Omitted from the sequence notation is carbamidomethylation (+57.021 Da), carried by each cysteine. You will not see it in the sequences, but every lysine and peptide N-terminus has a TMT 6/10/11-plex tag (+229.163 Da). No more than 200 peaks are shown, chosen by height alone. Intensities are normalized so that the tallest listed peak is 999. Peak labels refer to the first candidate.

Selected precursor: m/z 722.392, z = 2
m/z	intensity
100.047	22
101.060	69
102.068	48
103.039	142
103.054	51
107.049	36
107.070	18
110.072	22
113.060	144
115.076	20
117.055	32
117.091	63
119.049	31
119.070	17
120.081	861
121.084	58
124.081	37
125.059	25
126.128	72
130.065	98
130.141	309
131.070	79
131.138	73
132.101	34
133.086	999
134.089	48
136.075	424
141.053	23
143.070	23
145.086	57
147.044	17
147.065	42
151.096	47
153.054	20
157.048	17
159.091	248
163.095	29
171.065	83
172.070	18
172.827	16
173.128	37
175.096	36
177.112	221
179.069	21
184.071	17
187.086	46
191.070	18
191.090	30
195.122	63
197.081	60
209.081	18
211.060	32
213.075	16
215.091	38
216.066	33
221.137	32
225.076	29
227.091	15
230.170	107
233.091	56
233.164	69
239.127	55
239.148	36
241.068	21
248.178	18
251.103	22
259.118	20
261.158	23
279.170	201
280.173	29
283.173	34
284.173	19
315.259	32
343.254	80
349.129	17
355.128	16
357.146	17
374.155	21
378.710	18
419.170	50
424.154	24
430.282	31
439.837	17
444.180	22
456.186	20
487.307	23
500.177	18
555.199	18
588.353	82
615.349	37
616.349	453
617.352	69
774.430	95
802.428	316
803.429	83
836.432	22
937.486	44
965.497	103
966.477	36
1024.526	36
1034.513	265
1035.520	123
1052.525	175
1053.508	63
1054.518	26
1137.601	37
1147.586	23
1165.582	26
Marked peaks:
132.101  y1 +L
279.170  y2 +F
343.254  b1 +I
430.282  b2 +S
487.307  b3 +G
616.349  b4 +E
802.428  b5 +W
965.497  b6 +Y
1052.525  b7 +S
261.158  y2-H2O
1034.513  b7-H2O
1147.586  b8-H2O
315.259  a1
588.353  a4
774.430  a5
1024.526  a7
233.091  internal YS-H2O
251.103  internal YS
120.081  imm F
136.075  imm Y
159.091  imm W
230.170  whole tag
126.128  reporter
130.141  reporter
131.138  reporter
121.084  imm F M+1
280.173  y2 M+1
617.352  b4 M+1
803.429  b5 M+1
1035.520  b7-H2O M+1
Shortlist:
1) ISGEWYSIFL (near certain)
Modifications: only the fixed ones
Share of listed intensity explained: 53%
Backbone bonds with an ion: 9 of 9
Measured neutral mass: 1442.769 Da
Cleavage: one end was not made by the enzyme
Residues whose order the peaks leave open: none

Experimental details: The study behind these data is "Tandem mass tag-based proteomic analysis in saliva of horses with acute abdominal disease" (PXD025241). The sample was taken from Equus caballus. The sample: material: saliva; mixed conditions: acute abdominal disease and healthy horses with pooled internal standard. Proteins were proteolysed with trypsin. The mass spectrometer was Q Exactive Plus.